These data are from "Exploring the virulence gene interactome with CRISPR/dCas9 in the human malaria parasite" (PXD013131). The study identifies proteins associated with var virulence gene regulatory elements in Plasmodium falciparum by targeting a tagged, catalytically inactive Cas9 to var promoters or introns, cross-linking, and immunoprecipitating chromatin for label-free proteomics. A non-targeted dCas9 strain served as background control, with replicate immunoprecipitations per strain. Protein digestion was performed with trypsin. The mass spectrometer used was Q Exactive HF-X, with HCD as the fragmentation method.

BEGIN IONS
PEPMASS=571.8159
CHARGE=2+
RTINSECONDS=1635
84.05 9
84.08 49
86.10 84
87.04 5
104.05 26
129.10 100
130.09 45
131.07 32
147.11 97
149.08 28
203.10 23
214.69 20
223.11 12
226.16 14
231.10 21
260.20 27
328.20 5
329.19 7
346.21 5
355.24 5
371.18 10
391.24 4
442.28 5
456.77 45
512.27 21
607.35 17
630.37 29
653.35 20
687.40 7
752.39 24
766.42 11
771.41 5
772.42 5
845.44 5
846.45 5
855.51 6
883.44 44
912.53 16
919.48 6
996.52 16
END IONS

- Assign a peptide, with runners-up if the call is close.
  TEGPKPAAMIK (0.99)

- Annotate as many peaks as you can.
  84.05 (Imm-E-H2O); 84.08 (Imm-K-NH3); 86.10 (Imm-L/I); 104.05 (Imm-M); 129.10 (y1-H2O+); 130.09 (y1-NH3+); 147.11 (y1+); 203.10 (a2+); 226.16 (int PK); 231.10 (b2+); 260.20 (y2+); 391.24 (y3+); 456.77 (y9++); 630.37 (y6+); 752.39 (b8+); 855.51 (y8+); 883.44 (b9+); 912.53 (y9+); 996.52 (b10+)

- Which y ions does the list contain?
  y1, y2, y3, y6, y8 and y9.

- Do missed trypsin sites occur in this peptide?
  There are none.

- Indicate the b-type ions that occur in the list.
  b2, b8, b9 and b10.

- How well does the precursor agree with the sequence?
  The error is +0.6 ppm relative to the theoretical m/z of 571.8155.